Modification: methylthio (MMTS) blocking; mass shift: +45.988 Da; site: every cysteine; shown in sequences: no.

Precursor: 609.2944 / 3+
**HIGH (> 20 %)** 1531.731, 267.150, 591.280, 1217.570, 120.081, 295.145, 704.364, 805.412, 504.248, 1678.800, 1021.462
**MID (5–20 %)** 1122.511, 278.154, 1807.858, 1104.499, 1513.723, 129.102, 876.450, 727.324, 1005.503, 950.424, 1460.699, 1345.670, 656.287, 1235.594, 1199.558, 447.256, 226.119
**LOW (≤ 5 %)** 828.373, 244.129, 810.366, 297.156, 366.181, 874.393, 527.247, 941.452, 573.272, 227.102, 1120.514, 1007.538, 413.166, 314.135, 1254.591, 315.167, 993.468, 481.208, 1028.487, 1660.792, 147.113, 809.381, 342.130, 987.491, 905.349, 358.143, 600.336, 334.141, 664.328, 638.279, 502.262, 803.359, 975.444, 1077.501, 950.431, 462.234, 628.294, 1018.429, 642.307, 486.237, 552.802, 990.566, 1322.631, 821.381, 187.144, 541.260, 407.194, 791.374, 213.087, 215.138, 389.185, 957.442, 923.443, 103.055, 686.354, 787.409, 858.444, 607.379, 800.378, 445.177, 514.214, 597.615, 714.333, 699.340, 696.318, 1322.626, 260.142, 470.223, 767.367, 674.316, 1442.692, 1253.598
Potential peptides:
  FFADKPDEATLSPEMK (prob. 99%)
Chemical formula: C82H124N18O27S | Theoretical neutral mass: 1824.8604 Da | Mass error: +0.5 ppm | Explained intensity: 83% | Bond coverage: 15 of 15 | Protein match: Kinetoplastid membrane protein 11 (KMP-11/1, P69300) | Protein positions: 30-45 | Taxon: Trypanosoma brucei
Assignments:
mz,ion
1531.73,y14+
267.15,a2+
591.28,y5+
1217.57,y11+
120.08,immonium F
295.15,b2+
704.36,y6+
805.41,y7+
504.25,y4+
1678.80,y15+
1021.46,b9+
1122.51,b10+
278.15,y2+
1104.50,b10-H2O+
1513.72,y14-H2O+
129.10,y1-H2O+
876.45,y8+
950.42,b8+
1460.70,y13+
1345.67,y12+
1235.59,b11+
1199.56,y11-H2O+
244.13,DK internal
366.18,b3+
573.27,y5-H2O+
227.10,PE internal
1120.51,y10+
413.17,PDEA internal
314.14,SPE internal
315.17,ADK internal
993.47,a9+
481.21,b4+
1660.79,y15-H2O+
147.11,y1+
342.13,PDE internal
358.14,PEM internal
334.14,FAD internal
664.33,y12-H2O++
462.23,FADK internal
486.24,y4-H2O+
821.38,b7+
187.14,TL-CO internal
407.19,y3+
213.09,PD internal
215.14,TL internal
389.19,y3-H2O+
686.35,y6-H2O+
787.41,y7-H2O+
858.44,y8-H2O+
445.18,SPEM internal
514.21,PDEAT internal
1322.63,b12+
260.14,y2-H2O+
470.22,KPDE internal
1442.69,y13-H2O+

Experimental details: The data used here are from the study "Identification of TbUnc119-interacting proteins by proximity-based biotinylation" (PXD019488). The sample is from Trypanosoma brucei. For digestion, trypsin was used. Acquired on TripleTOF 5600.